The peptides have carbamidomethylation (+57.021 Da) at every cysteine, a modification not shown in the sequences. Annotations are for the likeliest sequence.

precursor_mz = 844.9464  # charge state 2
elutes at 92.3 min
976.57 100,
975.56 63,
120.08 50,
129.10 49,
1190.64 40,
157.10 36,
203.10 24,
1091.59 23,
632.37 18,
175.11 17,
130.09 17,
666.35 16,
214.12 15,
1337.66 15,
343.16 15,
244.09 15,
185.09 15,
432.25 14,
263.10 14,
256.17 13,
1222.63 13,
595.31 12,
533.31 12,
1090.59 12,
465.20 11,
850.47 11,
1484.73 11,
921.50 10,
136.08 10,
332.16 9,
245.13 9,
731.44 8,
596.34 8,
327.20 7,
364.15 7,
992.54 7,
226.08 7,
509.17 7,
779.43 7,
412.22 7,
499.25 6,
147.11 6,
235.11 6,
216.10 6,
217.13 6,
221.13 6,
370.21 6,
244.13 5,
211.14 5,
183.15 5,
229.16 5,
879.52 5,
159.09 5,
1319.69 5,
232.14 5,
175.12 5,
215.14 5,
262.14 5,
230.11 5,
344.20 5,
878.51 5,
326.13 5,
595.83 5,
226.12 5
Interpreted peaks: 147.11 -> y1 +K; 262.14 -> y2 +D; 432.25 -> y4 +GL; 595.31 -> y5 +Y; 666.35 -> y6 +A; 779.43 -> y7 +I; 850.47 -> y8 +A; 921.50 -> y9 +A; 992.54 -> y10 +A; 1190.64 -> y12 +PT; 595.83 -> y12^2; 1319.69 -> y13 +E; 157.10 -> b1 +[Carbamyl]-I; 256.17 -> b2 +V; 370.21 -> b3 +N; 499.25 -> b4 +E; 130.09 -> y1-NH3; 244.13 -> y2-H2O; 129.10 -> a1; 214.12 -> internal AAA; 327.20 -> internal AAAI; 343.16 -> internal VNE; 412.22 -> internal PTAAA; 136.08 -> imm. Y
Putative IDs:
1. [Carbamyl]-IVNEPTAAAIAYGLDK (prob. 90%)
Mass error: +0.1 ppm
Explained intensity: 37%
Cleavages seen: 13 of 15
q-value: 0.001
Observed mass: 1687.878 Da
Order not shown by the fragments: P5-T6, G13-L14

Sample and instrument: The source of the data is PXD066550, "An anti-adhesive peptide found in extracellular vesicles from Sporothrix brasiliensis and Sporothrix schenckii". The analysed material came from Sporothrix sp. Enzyme: trypsin. Acquisition details: instrument Orbitrap Exploris 480, fragmentation HCD.